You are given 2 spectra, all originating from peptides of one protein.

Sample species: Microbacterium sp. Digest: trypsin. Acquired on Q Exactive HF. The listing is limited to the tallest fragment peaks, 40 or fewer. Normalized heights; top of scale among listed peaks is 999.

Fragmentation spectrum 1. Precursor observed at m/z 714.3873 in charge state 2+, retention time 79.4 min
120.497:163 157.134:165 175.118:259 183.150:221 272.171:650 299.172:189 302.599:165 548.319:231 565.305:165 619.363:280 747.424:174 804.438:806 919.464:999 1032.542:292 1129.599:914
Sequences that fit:
- LANPLDGQAPYLR, 0.99
What each peak is: 157.134 = a2 | 175.118 = y1 | 299.172 = b3 | 548.319 = y4 | 565.305 = y10^2+ | 619.363 = y5 | 804.438 = y7 | 919.464 = y8 | 1032.542 = y9 | 1129.599 = y10

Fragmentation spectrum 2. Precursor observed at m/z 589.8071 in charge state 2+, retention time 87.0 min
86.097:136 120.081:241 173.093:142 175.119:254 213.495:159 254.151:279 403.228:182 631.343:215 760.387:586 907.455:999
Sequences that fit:
- ATVFELDLDR, 0.99
What each peak is: 86.097 = immonium L/I | 120.081 = immonium F | 173.093 = b2 | 175.119 = y1 | 254.151 = b3-H2O | 403.228 = y3 | 631.343 = y5 | 760.387 = y6 | 907.455 = y7

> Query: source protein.
Phenylalanine--tRNA ligase beta subunit (pheT, A0AAJ5VDG8, Microbacterium maritypicum).

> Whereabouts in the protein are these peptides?
LANPLDGQAPYLR (551-563), ATVFELDLDR (718-727).

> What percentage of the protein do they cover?
23 of the 836 residues, or 3%.